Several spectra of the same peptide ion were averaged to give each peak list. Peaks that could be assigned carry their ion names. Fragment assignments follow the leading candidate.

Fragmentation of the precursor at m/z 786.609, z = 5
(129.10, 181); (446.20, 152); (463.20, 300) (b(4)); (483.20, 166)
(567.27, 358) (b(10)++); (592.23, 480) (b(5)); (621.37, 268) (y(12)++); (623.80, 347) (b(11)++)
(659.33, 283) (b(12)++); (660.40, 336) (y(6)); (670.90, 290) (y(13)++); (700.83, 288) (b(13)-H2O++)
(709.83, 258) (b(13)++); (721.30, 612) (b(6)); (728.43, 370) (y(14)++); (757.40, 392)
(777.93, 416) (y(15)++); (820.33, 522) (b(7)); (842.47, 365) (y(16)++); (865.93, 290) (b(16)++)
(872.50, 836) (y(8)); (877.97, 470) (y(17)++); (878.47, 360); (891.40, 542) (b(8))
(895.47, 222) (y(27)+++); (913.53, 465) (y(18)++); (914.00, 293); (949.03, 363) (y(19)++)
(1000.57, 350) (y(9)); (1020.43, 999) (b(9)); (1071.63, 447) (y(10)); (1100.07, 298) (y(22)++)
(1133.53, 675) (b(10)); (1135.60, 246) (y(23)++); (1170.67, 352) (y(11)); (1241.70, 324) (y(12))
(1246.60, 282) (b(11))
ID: Q(pyro)VHDEEVAELLATLQASSQAAAEVDVAVAKPDLTSALR
Conf.: high
Chemical formula: C169H278N46O61; Theoretical neutral mass: 3928.0066 Da; Matched intensity: 89%; Cleavages seen: 25 of 37; From protein: Alpha-internexin (Ina, P23565); Residues: 229-266

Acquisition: The specimen is from Rattus norvegicus. Which fragmentation method? CID. Fragment masses are of low resolution, good to about 0.5 m/z.